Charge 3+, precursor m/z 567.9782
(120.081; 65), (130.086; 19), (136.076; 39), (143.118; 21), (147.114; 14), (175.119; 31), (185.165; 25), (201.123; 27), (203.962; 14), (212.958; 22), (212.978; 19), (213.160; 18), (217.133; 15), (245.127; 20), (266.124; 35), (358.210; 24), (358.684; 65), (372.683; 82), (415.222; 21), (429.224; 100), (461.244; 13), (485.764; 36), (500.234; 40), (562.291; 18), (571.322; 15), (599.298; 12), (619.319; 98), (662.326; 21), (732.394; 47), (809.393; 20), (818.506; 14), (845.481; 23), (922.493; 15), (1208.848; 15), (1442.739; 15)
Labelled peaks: 175.119 is y1+ | 461.244 is y4+ | 562.291 is y5+ | 619.319 is y6+ | 732.394 is y7+ | 845.481 is y8+ | 266.124 is b2+ | 500.234 is b4+ | 372.683 is b6++ | 429.224 is b7++ | 485.764 is b8++ | 217.133 is internal-PF-CO | 245.127 is internal-PF | 358.210 is internal-PFL | 120.081 is imm. F
Sequence: HQPHPFLLLGTTANR (firm, 99%)
Modifications: none | Elemental formula: C77H120N24O20 | Error: +1.0 ppm | Explained intensity: 60% | Cleavages seen: 9 of 14 | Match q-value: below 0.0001 | Source protein: GDP-mannose pyrophosphorylase A (GMPPA, A0A3Q1LUY6) | Position in protein: 132-146 | Measured neutral mass: 1700.913 Da | Residues the ladder does not order: H1-Q2, P3-H4, P5-F6, T12-N14

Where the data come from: Organism(s): Bos taurus. Conditions of this sample: strain: German Holstein; material: kidney cortex and medulla; medium: total mixed ration, 15% crude protein. Digested with trypsin. What were the spectra measured on? Q Exactive HF.